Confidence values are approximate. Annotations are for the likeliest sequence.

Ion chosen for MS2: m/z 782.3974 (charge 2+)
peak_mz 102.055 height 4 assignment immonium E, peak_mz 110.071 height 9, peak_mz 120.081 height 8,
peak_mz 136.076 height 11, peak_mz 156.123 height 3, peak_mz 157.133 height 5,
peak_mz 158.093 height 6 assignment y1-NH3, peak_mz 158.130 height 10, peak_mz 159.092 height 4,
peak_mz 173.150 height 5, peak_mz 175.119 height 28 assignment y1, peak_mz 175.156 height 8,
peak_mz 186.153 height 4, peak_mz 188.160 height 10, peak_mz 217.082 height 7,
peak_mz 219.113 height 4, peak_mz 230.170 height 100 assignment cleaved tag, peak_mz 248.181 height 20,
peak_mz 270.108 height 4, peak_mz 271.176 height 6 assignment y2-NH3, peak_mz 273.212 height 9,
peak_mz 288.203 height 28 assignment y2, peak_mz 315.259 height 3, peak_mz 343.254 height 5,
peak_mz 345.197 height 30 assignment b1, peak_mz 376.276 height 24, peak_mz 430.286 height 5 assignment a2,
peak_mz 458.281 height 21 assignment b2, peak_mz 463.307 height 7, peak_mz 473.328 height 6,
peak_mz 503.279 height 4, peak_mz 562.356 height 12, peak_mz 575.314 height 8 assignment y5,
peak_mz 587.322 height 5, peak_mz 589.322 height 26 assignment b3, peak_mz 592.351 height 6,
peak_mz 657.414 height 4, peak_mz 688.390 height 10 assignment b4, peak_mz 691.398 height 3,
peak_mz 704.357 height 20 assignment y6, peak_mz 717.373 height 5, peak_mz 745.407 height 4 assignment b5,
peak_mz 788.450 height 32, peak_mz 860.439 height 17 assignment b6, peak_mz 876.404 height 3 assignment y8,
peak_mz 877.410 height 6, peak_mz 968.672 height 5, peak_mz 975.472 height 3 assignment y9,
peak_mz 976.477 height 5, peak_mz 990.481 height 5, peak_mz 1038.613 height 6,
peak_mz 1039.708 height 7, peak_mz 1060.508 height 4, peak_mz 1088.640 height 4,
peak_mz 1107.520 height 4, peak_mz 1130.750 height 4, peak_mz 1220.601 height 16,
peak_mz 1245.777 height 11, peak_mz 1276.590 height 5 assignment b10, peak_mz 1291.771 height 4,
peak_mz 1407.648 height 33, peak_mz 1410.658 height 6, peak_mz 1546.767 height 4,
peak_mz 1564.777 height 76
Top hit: [TMT6plex]-DLMVGDEASELR (prob. 99%)
PTMs: a TMT 6/10/11-plex tag on the N-terminus
Formula: C62[13C]4H111N16[15N]O24S
Calculated mass: 1562.7813 Da
Mass error: -0.7 ppm
Cleavages seen: 9 of 11
Organism: Homo sapiens

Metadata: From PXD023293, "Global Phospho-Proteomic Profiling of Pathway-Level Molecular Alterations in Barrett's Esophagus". Sample: Homo sapiens. Recorded for this sample: material: esophageal biopsy; multiplexed: Barrett's esophagus, paired adjacent normal and non-Barrett's control biopsies. The proteins were cleaved with trypsin. For these measurements the instrument was Q Exactive HF-X. Fragments with a clear isotope pattern were recalculated as singly charged ions.